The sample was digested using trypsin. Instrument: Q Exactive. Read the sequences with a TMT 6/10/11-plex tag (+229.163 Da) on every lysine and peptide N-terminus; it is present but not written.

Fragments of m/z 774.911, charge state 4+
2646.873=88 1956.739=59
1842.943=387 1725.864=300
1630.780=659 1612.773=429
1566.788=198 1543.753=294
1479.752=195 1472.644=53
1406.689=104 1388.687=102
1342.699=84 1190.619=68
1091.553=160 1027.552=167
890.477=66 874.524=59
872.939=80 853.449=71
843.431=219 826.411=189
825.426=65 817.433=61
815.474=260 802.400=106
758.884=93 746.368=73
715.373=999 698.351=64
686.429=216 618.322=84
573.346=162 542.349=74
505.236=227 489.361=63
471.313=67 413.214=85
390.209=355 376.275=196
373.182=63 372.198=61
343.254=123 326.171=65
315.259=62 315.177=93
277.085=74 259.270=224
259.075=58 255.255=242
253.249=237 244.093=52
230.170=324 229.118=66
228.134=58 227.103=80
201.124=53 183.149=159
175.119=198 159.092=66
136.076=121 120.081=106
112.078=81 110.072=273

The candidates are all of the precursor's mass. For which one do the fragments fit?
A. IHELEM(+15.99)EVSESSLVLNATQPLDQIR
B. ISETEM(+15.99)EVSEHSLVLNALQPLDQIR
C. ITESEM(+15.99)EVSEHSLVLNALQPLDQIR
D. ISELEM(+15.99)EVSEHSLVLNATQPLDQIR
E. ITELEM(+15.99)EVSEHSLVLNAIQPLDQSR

Answer: E

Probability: 99%
Identified fragments: [(715.37, "y6"), (1630.78, "b12"), (1612.77, "b12-H2O"), (1842.94, "b14"), (390.21, "y3"), (230.17, "whole tag"), (1725.86, "b13-H2O"), (1543.75, "b11"), (110.07, "imm(H)"), (815.47, "b5"), (505.24, "y4"), (843.43, "y7"), (686.43, "b4"), (175.12, "y1"), (1566.79, "b12-CH4SO"), (1479.75, "b11-CH4SO"), (826.41, "y7-NH3"), (1027.55, "y9"), (573.35, "b3"), (1091.55, "b7"), (343.25, "b1"), (1406.69, "b10"), (1388.69, "b10-H2O"), (413.21, "y7-H2O²⁺"), (618.32, "y5"), (1342.70, "b10-CH4SO"), (277.09, "internal EM(+15.99)"), (1190.62, "b8"), (229.12, "internal EV"), (825.43, "y7-H2O"), (326.17, "internal PLD"), (698.35, "y6-NH3"), (373.18, "y3-NH3"), (315.26, "a1"), (372.20, "y3-H2O"), (259.08, "internal EM(+15.99)-H2O"), (228.13, "internal LN"), (201.12, "internal SL"), (244.09, "internal DQ")]